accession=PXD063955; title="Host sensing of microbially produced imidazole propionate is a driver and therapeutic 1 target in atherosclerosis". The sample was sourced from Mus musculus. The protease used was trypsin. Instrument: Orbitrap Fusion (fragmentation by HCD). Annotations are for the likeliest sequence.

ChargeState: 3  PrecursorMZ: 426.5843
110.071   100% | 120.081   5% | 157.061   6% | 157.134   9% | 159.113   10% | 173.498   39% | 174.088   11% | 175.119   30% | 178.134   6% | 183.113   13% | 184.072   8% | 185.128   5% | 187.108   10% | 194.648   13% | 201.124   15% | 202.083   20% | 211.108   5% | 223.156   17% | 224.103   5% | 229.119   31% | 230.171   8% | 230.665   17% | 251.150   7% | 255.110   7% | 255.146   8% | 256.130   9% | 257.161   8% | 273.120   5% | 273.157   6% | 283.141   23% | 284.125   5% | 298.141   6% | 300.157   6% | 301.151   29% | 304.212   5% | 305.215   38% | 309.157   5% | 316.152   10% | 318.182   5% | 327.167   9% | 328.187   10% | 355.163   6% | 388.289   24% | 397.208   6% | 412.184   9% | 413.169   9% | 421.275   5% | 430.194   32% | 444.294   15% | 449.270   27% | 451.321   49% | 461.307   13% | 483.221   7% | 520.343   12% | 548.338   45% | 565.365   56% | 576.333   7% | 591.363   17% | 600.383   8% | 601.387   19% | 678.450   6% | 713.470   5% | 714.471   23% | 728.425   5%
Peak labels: y1 +K(+304.21) (451.321), y2 +N (565.365), y3 +L (678.450), b2 +NS (202.083), b3 +V (301.151), b4 +E (430.194), y2-NH3 (548.338), b2-H2O (184.072), b3-H2O (283.141), b3-NH3 (284.125), b4-H2O (412.184), b4-NH3 (413.169), a2 (174.088), a3 (273.157), int(SVE-H2O) (298.141), int(EVA) (300.157), int(SVE) (316.152), int(VEV) (328.187), tag ion (305.215)
Sequence: NSVEVALNK(+304.21) - 0.99
Elemental formula: C49[13C]7H97N13[15N]2O18; Theoretical neutral mass: 1276.7312 Da; Error: -0.1 ppm; Protein's organism: Mus musculus; Neutral mass: 1276.731 Da